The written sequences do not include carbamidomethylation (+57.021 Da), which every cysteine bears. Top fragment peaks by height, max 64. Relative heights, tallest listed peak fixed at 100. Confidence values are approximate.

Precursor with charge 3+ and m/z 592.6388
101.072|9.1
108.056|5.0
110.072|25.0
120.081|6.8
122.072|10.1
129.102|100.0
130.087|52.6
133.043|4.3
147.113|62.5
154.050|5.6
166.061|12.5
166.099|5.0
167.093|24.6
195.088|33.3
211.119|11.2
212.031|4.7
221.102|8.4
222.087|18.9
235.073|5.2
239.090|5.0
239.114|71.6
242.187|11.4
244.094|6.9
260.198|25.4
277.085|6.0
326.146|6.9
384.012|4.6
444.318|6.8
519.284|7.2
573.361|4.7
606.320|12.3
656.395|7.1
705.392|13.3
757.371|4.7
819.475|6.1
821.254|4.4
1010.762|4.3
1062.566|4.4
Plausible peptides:
- THSM(+15.99)LKDQVM(+15.99)EALLK (very high, 99%)
Mods: oxidation on M4 and oxidation on M10 | Calculated mass: 1774.8957 Da | Error: -0.7 ppm | Backbone bonds with an ion: 8 of 14 | From protein: Trigger factor (tig, Q0KBK5) | Location: 294-308 | Organism: Cupriavidus necator | Observed mass: 1774.895 Da | Order not fixed by the main ion series: T1-H2, M4-K6, D7-Q8, V9-M10, A12-L13
Matched peaks:
101.072|9.1 [imm(Q)]
108.056|5.0 [unknown]
110.072|25.0 [imm(H)]
120.081|6.8 [unknown]
122.072|10.1 [unknown]
129.102|100.0 [y1-H2O]
130.087|52.6 [y1-NH3]
133.043|4.3 [unknown]
147.113|62.5 [y1]
154.050|5.6 [unknown]
166.061|12.5 [unknown]
166.099|5.0 [unknown]
167.093|24.6 [unknown]
195.088|33.3 [unknown]
211.119|11.2 [a2]
212.031|4.7 [unknown]
221.102|8.4 [b2-H2O]
222.087|18.9 [unknown]
235.073|5.2 [int SM(+15.99)]
239.090|5.0 [unknown]
239.114|71.6 [b2]
242.187|11.4 [y2-H2O]
244.094|6.9 [int DQ]
260.198|25.4 [y2]
277.085|6.0 [int M(+15.99)E]
326.146|6.9 [b3]
384.012|4.6 [unknown]
444.318|6.8 [y4]
519.284|7.2 [unknown]
573.361|4.7 [y5]
606.320|12.3 [unknown]
656.395|7.1 [y6-CH4SO]
705.392|13.3 [unknown]
757.371|4.7 [unknown]
819.475|6.1 [y7]
821.254|4.4 [unknown]
1010.762|4.3 [unknown]
1062.566|4.4 [y9]

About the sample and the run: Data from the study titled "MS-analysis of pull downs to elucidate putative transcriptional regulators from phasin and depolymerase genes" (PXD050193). This sample is of Cupriavidus necator H16 origin. The sample: strain: Re2058/pCB113 (derived from H16); material: promoter pull-down eluate from crude protein extract; medium: mineral salts medium with canola oil and urea; treatment: promoter DNA pull-down. Protease: trypsin. Tandem mass spectra were obtained on Q Exactive HF. Processing: isotope clusters collapsed and converted to charge 1; other peaks left as measured.